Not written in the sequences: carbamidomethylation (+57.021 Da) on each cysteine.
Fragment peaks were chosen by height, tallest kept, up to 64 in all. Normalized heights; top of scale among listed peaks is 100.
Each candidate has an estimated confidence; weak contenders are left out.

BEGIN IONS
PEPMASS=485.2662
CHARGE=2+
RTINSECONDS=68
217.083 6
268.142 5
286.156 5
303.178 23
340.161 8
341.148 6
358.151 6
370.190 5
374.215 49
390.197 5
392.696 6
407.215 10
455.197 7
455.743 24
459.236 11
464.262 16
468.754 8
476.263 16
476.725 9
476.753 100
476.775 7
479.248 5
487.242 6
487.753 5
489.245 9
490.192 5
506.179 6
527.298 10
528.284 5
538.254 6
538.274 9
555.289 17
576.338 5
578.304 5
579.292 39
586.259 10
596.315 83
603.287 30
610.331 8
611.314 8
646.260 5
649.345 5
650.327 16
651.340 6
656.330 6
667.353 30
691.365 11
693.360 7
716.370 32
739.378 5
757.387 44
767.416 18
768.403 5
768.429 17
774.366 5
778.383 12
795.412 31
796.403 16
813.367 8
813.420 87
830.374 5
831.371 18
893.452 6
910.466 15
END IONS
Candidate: RPLNDAQR
Conf.: 99%
Modifications: none
Calculated mass: 968.5152 Da
Explained intensity: 63%
Backbone bonds with an ion: 7 of 7
Measured neutral mass: 968.518 Da
Assigned peaks:
303.18 y2
374.22 y3
489.25 y4
603.29 y5
716.37 y6
813.42 y7
407.22 y7++
596.32 b5
667.35 b6
795.41 b7
586.26 y5-NH3
796.40 y7-NH3
464.26 b4-NH3
578.30 b5-H2O
579.29 b5-NH3
649.35 b6-H2O
650.33 b6-NH3
778.38 b7-NH3
767.42 a7
476.26 p-H2O++
476.75 p-NH3++

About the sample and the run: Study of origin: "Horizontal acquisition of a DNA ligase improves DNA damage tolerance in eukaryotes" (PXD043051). Sample species: Adineta vaga. Proteins were subjected to digestion with trypsin. MS instrument: timsTOF Pro.